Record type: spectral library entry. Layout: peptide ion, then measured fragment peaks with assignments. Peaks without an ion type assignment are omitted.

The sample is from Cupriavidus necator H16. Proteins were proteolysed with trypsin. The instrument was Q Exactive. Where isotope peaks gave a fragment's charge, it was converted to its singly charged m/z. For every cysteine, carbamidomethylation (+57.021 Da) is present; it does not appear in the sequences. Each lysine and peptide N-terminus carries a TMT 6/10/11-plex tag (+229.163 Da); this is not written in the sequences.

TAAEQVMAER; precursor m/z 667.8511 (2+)
101.0720 52 imm Q
102.0558 42 imm E
104.0539 49 imm M
112.0879 69 imm R-NH3
158.0935 61 y1-NH3
175.1201 359 y1
230.1716 487 tag ion
303.2249 51 a1
331.2195 77 b1
358.1736 24 y3-NH3
402.2564 52 b2
473.2951 79 b3
602.3367 88 b4
730.3953 212 b5
733.3699 39 y6
829.4644 132 b6
933.4479 39 y8
960.5060 39 b7
1004.4859 102 y9
1334.6970 999 prec
Assignment confidence: 0.99

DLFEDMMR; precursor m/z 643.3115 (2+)
102.0560 104 imm E
104.0539 356 imm M
112.0880 124 imm R-NH3
120.0817 371 imm F
158.0933 223 y1-NH3
175.1200 871 y1
230.1716 969 tag ion
289.1344 156 y2-NH3
345.1989 404 b1
420.1742 50 y3-NH3
430.2880 75 a2
437.2016 543 y3
458.2830 180 b2
552.2294 92 y4
605.3512 144 b3
734.3926 123 b4
828.3388 66 y6
849.4217 697 b5
941.4240 280 y7
980.4630 119 b6
1285.6139 999 prec
Assignment confidence: 0.99

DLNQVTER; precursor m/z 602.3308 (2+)
101.0718 59 imm Q
102.0558 39 imm E
112.0877 53 imm R-NH3
158.0930 103 y1-NH3
175.1197 344 y1
230.1711 583 tag ion
345.1981 137 b1
458.2812 75 b2
672.3926 30 a4
700.3846 164 b4
771.4537 26 a5
799.4510 60 b5
859.4643 134 y7
900.5009 34 b6
1029.5417 48 b7
1203.6565 999 prec
Assignment confidence: 0.95

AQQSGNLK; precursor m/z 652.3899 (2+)
230.1714 242 tag ion
273.2138 61 a1
301.2087 96 b1
376.2774 88 y1
401.2724 19 a2
429.2679 72 b2
489.3616 30 y2
529.3315 19 a3
557.3262 42 b3
603.4062 13 y3
643.3904 15 prec-H2O^2
643.8802 46 prec-NH3^2
644.3647 21 b4
660.4254 43 y4
701.3833 17 b5
747.4575 61 y5
787.4273 11 a6
815.4217 56 b6
858.4894 13 y6-NH3
875.5164 31 y6
928.5042 34 b7
986.5487 19 y7-NH3
1003.5785 36 y7
1303.7778 999 prec
Assignment confidence: 0.99